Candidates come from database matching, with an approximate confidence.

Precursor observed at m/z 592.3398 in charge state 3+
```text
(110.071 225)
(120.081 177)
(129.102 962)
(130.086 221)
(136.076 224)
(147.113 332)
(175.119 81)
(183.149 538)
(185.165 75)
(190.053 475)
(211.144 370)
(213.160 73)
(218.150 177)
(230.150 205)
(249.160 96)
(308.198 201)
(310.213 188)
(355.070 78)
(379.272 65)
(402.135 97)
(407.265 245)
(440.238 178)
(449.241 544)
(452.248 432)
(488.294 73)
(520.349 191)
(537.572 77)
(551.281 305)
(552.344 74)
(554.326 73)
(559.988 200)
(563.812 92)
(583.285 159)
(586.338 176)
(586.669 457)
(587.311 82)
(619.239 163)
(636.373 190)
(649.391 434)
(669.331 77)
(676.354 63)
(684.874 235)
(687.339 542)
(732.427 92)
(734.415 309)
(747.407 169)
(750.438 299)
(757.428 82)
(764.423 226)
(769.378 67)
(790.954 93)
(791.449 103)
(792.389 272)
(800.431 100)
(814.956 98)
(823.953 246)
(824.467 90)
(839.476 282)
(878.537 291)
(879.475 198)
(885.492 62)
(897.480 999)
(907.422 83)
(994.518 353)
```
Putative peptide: PPIVLETKPLSQTSHK
Match confidence: near certain
PTMs: none | Elemental formula: C80H135N21O24 | Protein match: Melanocortin-2 receptor accessory protein 2 (MRAP2, Q96G30) | Protein positions: 187-202 | Protein's organism: Homo sapiens | Order not shown by the fragments: S11-H15
Matched peaks: imm H 110.071 | y1-H2O 129.102 | y1-NH3 130.086 | y1 147.113 | internal PI-CO 183.149 | internal IV-CO 185.165 | internal PI 211.144 | internal IV 213.160 | internal TK 230.150 | b3 308.198 | internal PIV 310.213 | a4 379.272 | b4 407.265 | y8-H2O++ 440.238 | y8++ 449.241 | b9++ 488.294 | b5 520.349 | y15+++ 559.988 | y10++ 563.812 | y5-NH3 583.285 | parent-H2O+++ 586.338 | parent-NH3+++ 586.669 | b6 649.391 | y6-H2O 669.331 | y12-NH3++ 676.354 | y12++ 684.874 | y6 687.339 | b7-H2O 732.427 | y13++ 734.415 | b7 750.438 | y14++ 790.954 | y14++ isotope 791.449 | y7 800.431 | b15++ 814.956 | y15++ 839.476 | b8 878.537 | y8-H2O 879.475 | y8 897.480

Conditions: The sample was obtained from Homo sapiens. Precursors were fragmented using HCD.